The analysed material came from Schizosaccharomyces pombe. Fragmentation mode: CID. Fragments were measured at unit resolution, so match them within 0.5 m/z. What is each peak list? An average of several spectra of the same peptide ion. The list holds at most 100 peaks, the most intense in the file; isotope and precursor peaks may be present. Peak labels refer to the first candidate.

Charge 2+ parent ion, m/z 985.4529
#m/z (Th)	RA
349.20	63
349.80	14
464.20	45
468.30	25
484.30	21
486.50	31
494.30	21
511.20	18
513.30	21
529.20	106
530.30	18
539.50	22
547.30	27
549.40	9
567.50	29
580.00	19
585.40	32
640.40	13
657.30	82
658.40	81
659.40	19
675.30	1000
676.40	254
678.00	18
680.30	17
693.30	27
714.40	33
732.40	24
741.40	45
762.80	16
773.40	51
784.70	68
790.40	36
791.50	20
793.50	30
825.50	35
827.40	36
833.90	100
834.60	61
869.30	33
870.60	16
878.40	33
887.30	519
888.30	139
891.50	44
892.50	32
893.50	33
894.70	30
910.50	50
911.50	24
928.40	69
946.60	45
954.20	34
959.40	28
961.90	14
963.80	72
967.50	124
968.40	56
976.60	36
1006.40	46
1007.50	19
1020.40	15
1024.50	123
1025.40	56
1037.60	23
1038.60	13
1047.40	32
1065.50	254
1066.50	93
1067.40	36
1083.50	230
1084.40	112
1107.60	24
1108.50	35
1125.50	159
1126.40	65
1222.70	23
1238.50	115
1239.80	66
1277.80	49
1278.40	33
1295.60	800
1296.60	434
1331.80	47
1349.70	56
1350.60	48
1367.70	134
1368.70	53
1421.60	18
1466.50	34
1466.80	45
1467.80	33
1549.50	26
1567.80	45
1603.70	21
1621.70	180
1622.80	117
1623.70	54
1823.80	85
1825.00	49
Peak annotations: 349.20 (y3); 464.20 (y4); 675.30 (y6); 790.40 (y7); 887.30 (y8); 1024.50 (y9); 1125.50 (y10); 1238.50 (y11); 1367.70 (y12); 1466.80 (y13); 1567.80 (y14); 833.90 (y15 2+); 891.50 (y16 2+); 732.40 (b7); 946.60 (b9); 1083.50 (b10); 1295.60 (b12); 1621.70 (b15); 1823.80 (b17); 657.30 (y6-H2O); 869.30 (y8-H2O); 1006.40 (y9-H2O); 1108.50 (y10-NH3); 585.40 (b6-H2O); 714.40 (b7-H2O); 827.40 (b8-H2O); 928.40 (b9-H2O); 1065.50 (b10-H2O); 1603.70 (b15-H2O); 976.60 (precursor-H2O 2+); 676.40 (y6 13C); 791.50 (y7 13C); 888.30 (y8 13C); 1025.40 (y9 13C); 1066.50 (b10-H2O 13C); 1084.40 (b10 13C); 1126.40 (y10 13C); 1296.60 (b12 13C); 1368.70 (y12 13C); 1467.80 (y13 13C); 1622.80 (b15 13C); 1825.00 (b17 13C)
Sequences that fit:
1. TSDVTVELTHPDPNDSDK	0.99
Mods: none | Calculated mass: 1968.8912 Da | Matched intensity: 74% | Bond coverage: 14 of 17 | Organism: Schizosaccharomyces pombe